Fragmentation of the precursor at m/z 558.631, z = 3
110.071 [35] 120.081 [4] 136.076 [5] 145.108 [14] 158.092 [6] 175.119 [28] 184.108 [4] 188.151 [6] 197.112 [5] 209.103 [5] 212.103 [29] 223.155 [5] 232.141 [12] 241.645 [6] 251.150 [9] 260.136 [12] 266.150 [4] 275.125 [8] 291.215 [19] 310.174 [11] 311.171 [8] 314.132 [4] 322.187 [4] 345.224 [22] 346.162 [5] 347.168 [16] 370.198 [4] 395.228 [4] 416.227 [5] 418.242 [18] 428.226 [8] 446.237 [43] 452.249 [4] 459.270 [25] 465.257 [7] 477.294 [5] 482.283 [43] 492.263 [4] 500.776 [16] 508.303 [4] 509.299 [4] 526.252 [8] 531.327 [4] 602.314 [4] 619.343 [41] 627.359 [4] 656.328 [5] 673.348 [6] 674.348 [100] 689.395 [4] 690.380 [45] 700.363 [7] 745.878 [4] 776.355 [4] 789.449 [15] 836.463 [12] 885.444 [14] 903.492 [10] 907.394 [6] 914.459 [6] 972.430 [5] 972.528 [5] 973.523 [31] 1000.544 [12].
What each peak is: 175.119: y1+ +R, 232.141: y2+ +G, 345.224: y3+ +L, 482.283: y4+ +H, 241.645: y4++, 619.343: y5+ +H, 310.174: y5++, 690.380: y6+ +A, 789.449: y7+ +V, 395.228: y7++, 903.492: y8+ +N, 452.249: y8++, 1000.544: y9+ +P, 500.776: y9++, 260.136: b1+ +(itraq4)-D, 347.168: b2+ +S, 446.237: b3+ +V, 674.348: b5+ +LD, 885.444: b7+ +PN, 158.092: y1-NH3+, 465.257: y4-NH3+, 602.314: y5-NH3+, 673.348: y6-NH3+, 492.263: y9-NH3++, 428.226: b3-H2O+, 418.242: a3+, 184.108: int(PN-CO), 209.103: int(AH), 212.103: int(PN), 223.155: int(HL-CO), 251.150: int(HL), 275.125: int(HH), 311.171: int(PNV), 346.162: int(AHH), 656.328: int(PNVAHH), 110.071: imm. H, 145.108: cleaved tag
Top candidate: (itraq4)-DSVLDPNVAHHLGR
How sure: 0.99
Could also be: n/a
Elemental formula: C69[13C]3H116N23[15N]O22
Share of listed intensity explained: 76%
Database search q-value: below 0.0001
Residues whose order the peaks leave open: L4-D5

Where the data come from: Organism: Mus musculus. Sample details: material: sperm; itraq mix: Cmtm4 knockout and wild type. The digesting enzyme was trypsin. Instrument = Q Exactive.